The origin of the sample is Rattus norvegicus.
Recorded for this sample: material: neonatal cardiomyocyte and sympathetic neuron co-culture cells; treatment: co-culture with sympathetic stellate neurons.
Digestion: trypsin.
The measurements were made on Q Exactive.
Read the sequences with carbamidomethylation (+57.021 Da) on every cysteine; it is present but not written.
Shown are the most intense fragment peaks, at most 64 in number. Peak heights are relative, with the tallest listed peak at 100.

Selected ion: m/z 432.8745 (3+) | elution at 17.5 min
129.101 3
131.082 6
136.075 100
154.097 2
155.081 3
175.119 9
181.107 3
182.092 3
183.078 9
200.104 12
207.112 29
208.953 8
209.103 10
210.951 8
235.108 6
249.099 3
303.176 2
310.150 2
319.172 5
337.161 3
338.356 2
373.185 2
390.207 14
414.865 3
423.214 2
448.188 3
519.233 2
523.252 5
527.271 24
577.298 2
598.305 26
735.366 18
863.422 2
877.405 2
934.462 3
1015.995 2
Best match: YAQAQHAHAGSR
Probability: 90%
Competing matches: nothing close
Modified residues: none | Monoisotopic mass: 1295.6119 Da | Precursor mass error: -7.9 ppm | Intensity explained: 81% | Bond coverage: 9 of 11 | Source protein: Nidogen-2 (Nid2, B5DFC9) | Taxon: Rattus norvegicus | Observed mass: 1295.602 Da | Stretches of unproven order: Y1-A2, G10-S11
Identified fragments:
129.101 3 none
131.082 6 none
136.075 100 Y immonium
154.097 2 none
155.081 3 none
175.119 9 y1
181.107 3 HA-28 internal
182.092 3 none
183.078 9 none
200.104 12 AQ internal
207.112 29 a2
208.953 8 none
209.103 10 HA internal
210.951 8 none
235.108 6 b2
249.099 3 none
303.176 2 none
310.150 2 none
319.172 5 y3
337.161 3 AQH internal
338.356 2 none
373.185 2 y4-17
390.207 14 y4
414.865 3 none
423.214 2 y8-18^2
448.188 3 none
519.233 2 none
523.252 5 y10-17^2
527.271 24 y5
577.298 2 none
598.305 26 y6
735.366 18 y7
863.422 2 y8
877.405 2 none
934.462 3 y9
1015.995 2 none